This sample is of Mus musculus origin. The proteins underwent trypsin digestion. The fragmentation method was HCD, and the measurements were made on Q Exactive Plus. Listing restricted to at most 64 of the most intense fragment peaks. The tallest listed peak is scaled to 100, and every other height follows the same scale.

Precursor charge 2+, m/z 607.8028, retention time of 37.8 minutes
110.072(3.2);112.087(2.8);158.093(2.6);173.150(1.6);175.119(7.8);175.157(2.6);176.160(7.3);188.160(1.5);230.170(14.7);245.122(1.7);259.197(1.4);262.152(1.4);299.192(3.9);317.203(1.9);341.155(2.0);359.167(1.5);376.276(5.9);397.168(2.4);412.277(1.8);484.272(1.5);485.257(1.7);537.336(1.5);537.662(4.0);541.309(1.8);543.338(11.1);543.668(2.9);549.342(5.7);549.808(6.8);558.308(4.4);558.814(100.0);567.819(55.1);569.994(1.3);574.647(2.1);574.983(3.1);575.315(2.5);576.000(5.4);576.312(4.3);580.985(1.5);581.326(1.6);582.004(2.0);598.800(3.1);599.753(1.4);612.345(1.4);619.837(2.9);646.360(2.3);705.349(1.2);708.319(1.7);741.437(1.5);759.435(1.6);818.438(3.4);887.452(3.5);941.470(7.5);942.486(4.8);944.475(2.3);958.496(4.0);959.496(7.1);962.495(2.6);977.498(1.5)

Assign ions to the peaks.
175.12: y1, 262.15: y2, 576.31: y5, 705.35: y6, 818.44: y7, 397.17: b1, 158.09: y1-NH3, 245.12: y2-NH3, 359.17: y3-NH3, 412.28: b2-H3PO4, 708.32: b4-H2O, 741.44: b5-H3PO4, 558.81: prec-H3PO4++, 598.80: prec-H2O++, 112.09: imm R-NH3, 230.17: whole tag

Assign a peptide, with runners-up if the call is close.
  (tmt)-S(ph)LESINSR [confident, 99%]

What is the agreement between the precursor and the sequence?
Calc. m/z 607.8026, error +0.3 ppm.

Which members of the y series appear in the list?
y1, y2, y5, y6 and y7.